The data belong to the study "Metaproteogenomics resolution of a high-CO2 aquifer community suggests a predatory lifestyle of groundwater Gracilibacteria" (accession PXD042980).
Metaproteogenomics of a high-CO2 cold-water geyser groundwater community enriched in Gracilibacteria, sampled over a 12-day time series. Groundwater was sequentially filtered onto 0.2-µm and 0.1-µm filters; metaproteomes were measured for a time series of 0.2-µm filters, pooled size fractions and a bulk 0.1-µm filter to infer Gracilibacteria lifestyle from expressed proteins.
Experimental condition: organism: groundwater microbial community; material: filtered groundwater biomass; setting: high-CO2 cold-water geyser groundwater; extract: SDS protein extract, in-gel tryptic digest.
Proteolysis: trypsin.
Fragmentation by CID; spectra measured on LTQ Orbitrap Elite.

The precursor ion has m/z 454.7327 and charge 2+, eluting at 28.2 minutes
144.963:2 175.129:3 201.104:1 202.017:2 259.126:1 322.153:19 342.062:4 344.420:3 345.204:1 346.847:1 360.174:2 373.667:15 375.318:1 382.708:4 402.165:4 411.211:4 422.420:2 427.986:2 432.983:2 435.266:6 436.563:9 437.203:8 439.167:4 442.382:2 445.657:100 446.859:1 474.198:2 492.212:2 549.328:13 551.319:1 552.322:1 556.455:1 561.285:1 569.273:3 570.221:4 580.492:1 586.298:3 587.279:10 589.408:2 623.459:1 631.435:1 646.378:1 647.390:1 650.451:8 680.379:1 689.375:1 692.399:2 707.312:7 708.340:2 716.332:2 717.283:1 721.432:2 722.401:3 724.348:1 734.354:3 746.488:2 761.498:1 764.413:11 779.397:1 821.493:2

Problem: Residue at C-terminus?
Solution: Arginine, i.e. R.

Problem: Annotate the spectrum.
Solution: 382.708 (y7(2+)), 411.211 (y8(2+)), 435.266 (y3), 474.198 (b6), 549.328 (y4), 569.273 (b7-18), 587.279 (b7), 689.375 (y6-18), 716.332 (b8-18), 734.354 (b8), 764.413 (y7)

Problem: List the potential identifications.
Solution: SGGGTNIFR [99%]

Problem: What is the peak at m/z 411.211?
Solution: The identity of the m/z 411.211 peak is y8(2+): the last 8 residues (GGGTNIFR), charge 2+.

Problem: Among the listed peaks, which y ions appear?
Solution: y3, y4, y7 and y8.

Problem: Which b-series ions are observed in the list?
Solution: b6, b7 and b8.